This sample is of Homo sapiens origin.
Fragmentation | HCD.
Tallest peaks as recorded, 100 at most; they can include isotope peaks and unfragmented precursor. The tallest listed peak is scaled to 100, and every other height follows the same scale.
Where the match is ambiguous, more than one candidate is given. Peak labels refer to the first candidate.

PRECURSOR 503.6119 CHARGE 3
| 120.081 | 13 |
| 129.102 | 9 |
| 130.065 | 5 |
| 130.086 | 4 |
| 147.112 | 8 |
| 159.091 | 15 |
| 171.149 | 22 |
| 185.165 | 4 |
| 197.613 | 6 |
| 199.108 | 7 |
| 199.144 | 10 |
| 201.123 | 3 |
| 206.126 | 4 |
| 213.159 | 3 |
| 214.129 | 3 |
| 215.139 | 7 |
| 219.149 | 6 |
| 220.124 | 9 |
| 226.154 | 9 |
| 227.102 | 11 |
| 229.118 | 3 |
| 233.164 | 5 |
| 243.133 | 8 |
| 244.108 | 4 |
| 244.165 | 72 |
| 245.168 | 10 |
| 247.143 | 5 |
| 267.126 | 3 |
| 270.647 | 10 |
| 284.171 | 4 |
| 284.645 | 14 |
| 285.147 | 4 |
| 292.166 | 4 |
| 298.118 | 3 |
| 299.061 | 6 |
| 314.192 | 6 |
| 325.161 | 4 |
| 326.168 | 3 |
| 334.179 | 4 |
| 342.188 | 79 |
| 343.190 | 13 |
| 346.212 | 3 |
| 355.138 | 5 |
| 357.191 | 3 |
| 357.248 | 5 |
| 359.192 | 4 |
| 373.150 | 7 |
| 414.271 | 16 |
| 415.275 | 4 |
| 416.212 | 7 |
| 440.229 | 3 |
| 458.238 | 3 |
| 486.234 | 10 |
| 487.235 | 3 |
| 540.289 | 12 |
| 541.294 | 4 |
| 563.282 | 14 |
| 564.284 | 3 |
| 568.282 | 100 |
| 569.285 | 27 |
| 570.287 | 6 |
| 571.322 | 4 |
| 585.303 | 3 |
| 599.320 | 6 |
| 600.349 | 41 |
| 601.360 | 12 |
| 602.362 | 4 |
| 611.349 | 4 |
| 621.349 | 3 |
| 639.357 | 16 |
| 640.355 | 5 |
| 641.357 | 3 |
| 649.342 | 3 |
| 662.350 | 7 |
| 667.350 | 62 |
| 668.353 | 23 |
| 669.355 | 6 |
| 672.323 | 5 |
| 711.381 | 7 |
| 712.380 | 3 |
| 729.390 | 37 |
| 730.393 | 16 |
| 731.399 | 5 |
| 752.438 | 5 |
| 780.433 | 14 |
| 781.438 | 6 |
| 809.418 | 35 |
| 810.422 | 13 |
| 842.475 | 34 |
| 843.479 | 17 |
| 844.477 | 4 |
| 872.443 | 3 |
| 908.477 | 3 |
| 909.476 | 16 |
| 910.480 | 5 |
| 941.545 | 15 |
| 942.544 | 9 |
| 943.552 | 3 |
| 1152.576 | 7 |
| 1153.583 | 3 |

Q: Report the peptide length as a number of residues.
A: A total of 13 residues.

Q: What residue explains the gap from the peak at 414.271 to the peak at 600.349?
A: That is a gap of 186.078, so it matches tryptophan (W) (residue mass 186.079).

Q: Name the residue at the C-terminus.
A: Lysine (K).

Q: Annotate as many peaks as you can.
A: {"147.11": "y1", "244.17": "y2", "357.25": "y3", "414.27": "y4", "600.35": "y5", "729.39": "y6", "842.48": "y7", "941.55": "y8", "214.13": "b2", "342.19": "b3", "220.12": "b4++", "568.28": "b5", "284.65": "b5++", "667.35": "b6", "334.18": "b6++", "780.43": "b7", "909.48": "b8", "1152.58": "b10", "129.10": "y1-H2O", "130.09": "y1-NH3", "226.15": "y2-H2O", "292.17": "y5-NH3++", "711.38": "y6-H2O", "325.16": "b3-NH3", "649.34": "b6-H2O", "314.19": "a3", "540.29": "a5", "639.36": "a6", "752.44": "a7", "185.17": "internal VL-CO", "199.11": "internal PE-CO", "201.12": "internal EV-CO", "213.16": "internal VL", "215.14": "internal LE-CO", "227.10": "internal PE", "229.12": "internal EV", "243.13": "internal LE", "244.11": "internal WG", "326.17": "internal PEV", "355.14": "internal EWG-H2O", "357.19": "internal WGL", "373.15": "internal EWG", "486.23": "internal LEWG", "159.09": "Imm-W", "245.17": "y2 iso1", "285.15": "b5++ iso1", "343.19": "b3 iso1", "415.28": "y4 iso1", "487.24": "internal LEWG iso1", "541.29": "a5 iso1", "569.29": "b5 iso1", "570.29": "b5 iso2", "640.36": "a6 iso1", "641.36": "a6 iso2", "668.35": "b6 iso1", "669.36": "b6 iso2", "712.38": "y6-H2O iso1", "730.39": "y6 iso1", "731.40": "y6 iso2", "781.44": "b7 iso1", "843.48": "y7 iso1", "844.48": "y7 iso2", "910.48": "b8 iso1", "942.54": "y8 iso1", "943.55": "y8 iso2", "1153.58": "b10 iso1"}

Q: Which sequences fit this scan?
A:
- RGQPEVLEWGLPK	near certain

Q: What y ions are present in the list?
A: y1, y2, y3, y4, y5, y6, y7 and y8.

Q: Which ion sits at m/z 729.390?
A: The identity of the m/z 729.390 peak is y6: the last 6 residues (EWGLPK), charge 1+.